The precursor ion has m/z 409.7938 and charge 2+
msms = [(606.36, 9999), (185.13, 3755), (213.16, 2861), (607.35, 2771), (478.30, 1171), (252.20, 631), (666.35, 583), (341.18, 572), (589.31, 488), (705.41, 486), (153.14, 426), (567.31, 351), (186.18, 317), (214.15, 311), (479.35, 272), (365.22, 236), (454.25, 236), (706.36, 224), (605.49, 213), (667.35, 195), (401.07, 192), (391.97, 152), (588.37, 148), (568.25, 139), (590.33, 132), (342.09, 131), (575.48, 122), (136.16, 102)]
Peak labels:
  153.14 y1
  252.20 y2
  365.22 y3
  478.30 y4
  606.36 y5
  705.41 y6
  213.16 b2
  341.18 b3
  454.25 b4
  567.31 b5
  666.35 b6
  589.31 y5-NH3
  185.13 a2
  479.35 y4+i
  568.25 b5+i
  590.33 y5-NH3+i
  607.35 y5+i
  667.35 b6+i
  706.36 y6+i
Best match: LVQLLVK(+6), probability 99%
Formula: C33[13C]6H73N9O9; Matched intensity: 94%; From protein: Junction plakoglobin (Jup, Q02257); Order not fixed by the main ion series: none

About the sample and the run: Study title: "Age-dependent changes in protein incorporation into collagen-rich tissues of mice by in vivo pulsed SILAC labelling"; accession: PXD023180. Sampled organism(s): Mus musculus. Experimental condition: treatment: pulsed SILAC heavy lysine diet. The digesting enzyme was trypsin. The experiment used CID for fragmentation. Fragment tolerance: 0.5 m/z.